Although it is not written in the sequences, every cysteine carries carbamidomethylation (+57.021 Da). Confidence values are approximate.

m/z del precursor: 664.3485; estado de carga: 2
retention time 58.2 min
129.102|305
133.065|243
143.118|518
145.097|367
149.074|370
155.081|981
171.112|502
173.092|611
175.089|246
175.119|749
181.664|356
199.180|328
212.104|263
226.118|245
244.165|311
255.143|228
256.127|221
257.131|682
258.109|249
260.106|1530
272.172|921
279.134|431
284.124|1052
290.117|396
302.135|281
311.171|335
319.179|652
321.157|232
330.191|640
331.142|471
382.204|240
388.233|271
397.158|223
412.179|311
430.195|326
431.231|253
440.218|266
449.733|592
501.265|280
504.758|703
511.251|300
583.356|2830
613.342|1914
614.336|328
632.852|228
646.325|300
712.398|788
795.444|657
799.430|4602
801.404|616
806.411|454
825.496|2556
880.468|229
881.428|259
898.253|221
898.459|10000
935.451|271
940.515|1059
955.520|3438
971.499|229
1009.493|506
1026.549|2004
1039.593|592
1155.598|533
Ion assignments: 175.119 -> y1 | 272.172 -> y2 | 583.356 -> y5 | 712.398 -> y6 | 799.430 -> y7 | 955.520 -> y9 | 1026.549 -> y10 | 1155.598 -> y11 | 173.092 -> b2 | 302.135 -> b3 | 430.195 -> b5 | 255.143 -> y2-NH3 | 155.081 -> b2-H2O | 284.124 -> b3-H2O | 412.179 -> b5-H2O | 511.251 -> b6-H2O | 145.097 -> a2 | 258.109 -> int. EAG
Best candidate: ATEAGVSEPTLPR (secure, 99%)
Calculated mass: 1326.6779 Da
Mass error: +3.4 ppm
Matched intensity: 39%
Observed mass: 1326.682 Da
Residues the ladder does not order: A1-T2, P9-L11

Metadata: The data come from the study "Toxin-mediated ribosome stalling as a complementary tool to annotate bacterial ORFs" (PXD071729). Sample organism: Mycobacterium tuberculosis H37Rv. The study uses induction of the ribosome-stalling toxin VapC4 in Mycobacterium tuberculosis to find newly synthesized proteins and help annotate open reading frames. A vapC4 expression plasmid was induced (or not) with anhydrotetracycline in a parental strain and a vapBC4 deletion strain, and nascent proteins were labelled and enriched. Digestion: trypsin. The experiment used Orbitrap Eclipse as its mass spectrometer.